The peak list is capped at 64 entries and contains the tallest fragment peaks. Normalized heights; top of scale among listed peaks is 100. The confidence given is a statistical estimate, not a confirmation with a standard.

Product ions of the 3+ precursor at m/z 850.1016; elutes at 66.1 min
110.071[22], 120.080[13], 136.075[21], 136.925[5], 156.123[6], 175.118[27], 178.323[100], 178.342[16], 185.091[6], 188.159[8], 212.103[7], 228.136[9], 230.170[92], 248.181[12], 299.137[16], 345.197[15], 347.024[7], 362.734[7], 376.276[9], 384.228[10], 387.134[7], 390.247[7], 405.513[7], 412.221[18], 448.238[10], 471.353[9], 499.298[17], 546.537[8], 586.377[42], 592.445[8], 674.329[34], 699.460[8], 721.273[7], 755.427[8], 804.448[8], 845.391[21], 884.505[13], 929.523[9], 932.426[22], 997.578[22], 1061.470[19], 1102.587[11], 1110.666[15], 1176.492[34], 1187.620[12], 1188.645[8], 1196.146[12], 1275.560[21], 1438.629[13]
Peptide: DLK(tmt)PSNILYVDESGNPEC(cam)LR, very strong, 99%
Chemical formula: C107[13C]4H179N28[15N]O37S
Explained intensity: 55%
Bonds covered: 12 of 19
From protein: Ribosomal protein S6 kinase alpha-1 (RPS6KA1, Q15418)
Position in protein: 535-554
Species: Homo sapiens
Measured neutral mass: 2547.283 Da
Order taken from the database: D1-K3, P4-N6, G14-N15, P16-E17, C18-L19
Peak identities:
230.170: intact tag
586.377: b(3)
674.329: y(5)
1176.492: y(10)
175.118: y(1)
997.578: b(7)
932.426: y(8)
845.391: y(7)
1275.560: y(11)
136.075: immonium Y
1061.470: y(9)
412.221: int(PSNI)
499.298: b(7)^2
299.137: int(PSN)
1110.666: b(8)
884.505: b(6)
1438.629: y(12)
448.238: y(3)
387.134: int(PEC(cam))

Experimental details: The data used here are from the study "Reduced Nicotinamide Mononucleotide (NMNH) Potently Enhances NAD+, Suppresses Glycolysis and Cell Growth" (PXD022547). Organism: Homo sapiens. Proteins were proteolysed with trypsin. The mass spectrometer used was Orbitrap Fusion Lumos, with HCD as the fragmentation method.